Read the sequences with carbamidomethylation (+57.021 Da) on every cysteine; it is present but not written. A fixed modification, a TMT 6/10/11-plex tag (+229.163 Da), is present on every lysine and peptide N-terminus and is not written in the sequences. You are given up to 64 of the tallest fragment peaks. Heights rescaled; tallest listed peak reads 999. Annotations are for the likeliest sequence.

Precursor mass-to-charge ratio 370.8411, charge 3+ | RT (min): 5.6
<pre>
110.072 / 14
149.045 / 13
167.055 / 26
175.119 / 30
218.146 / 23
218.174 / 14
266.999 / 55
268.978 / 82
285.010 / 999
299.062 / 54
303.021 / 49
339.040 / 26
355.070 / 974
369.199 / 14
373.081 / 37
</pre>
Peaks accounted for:
175.12,y1 +R
369.20,y3 +GH
110.07,imm(H)
Proposed peptide: M(ox)SMM(ox)GHR
Estimated confidence: 35%
Other possibilities: M(ox)SM(ox)MGHR, probability 35%; MSM(ox)M(ox)GHR, probability 20%
The site of the modification is ambiguous.
Observed mass: 1109.501 Da

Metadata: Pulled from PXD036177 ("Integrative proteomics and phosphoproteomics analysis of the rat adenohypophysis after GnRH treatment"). Biological source: Rattus norvegicus. Sample conditions: material: adenohypophysis; multiplexed conditions: negative control and GnRH (gonadorelin) treated. The protease used was trypsin. Acquisition details: instrument Q Exactive HF, fragmentation HCD.